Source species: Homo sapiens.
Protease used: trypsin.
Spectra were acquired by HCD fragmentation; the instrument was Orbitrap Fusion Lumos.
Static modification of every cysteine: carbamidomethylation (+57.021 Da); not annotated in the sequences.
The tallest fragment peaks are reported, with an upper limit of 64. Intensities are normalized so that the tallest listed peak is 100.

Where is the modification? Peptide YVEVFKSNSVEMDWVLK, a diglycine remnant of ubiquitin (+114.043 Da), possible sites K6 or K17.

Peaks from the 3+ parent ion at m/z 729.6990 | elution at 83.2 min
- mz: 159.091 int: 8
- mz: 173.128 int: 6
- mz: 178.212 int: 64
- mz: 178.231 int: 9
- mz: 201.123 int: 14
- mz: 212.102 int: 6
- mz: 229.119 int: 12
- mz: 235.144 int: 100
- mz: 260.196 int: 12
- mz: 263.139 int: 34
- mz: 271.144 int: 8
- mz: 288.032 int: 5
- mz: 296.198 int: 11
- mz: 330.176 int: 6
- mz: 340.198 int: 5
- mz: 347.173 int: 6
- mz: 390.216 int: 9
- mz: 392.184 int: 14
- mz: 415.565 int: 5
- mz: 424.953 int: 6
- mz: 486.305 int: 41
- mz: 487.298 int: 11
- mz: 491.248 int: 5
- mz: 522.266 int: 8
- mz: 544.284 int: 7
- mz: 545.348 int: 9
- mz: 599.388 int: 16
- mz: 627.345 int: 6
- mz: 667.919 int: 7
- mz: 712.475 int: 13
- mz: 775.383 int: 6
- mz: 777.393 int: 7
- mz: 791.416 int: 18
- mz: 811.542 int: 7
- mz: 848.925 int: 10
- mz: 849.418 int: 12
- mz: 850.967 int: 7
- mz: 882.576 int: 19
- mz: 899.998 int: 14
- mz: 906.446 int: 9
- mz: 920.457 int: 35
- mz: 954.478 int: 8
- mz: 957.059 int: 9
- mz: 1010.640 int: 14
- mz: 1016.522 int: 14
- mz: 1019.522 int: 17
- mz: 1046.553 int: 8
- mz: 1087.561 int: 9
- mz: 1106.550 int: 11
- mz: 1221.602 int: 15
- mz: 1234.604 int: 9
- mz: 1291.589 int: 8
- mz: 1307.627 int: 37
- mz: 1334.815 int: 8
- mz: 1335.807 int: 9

The assignment to K6 agrees with y_6 at 791.416, y_7 at 920.457 and y_11 at 1307.627, while the assignment to K17 does not. It is on K6, making the peptide YVEVFK[GG]SNSVEMDWVLK.

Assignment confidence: secure
Peak annotations: 159.091: imm. W | 201.123: int(VE-CO) | 229.119: int(VE) | 235.144: a_2 | 260.196: y_2 | 263.139: b_2 | 330.176: int(K[GG]S) | 390.216: int(FK[GG]) | 392.184: b_3 | 491.248: b_4 | 545.348: y_4 | 775.383: y_12(2+) | 791.416: y_6 | 848.925: y_13(2+) | 920.457: y_7 | 954.478: y_15-NH3(2+) | 1019.522: y_8 | 1106.550: y_9 | 1307.627: y_11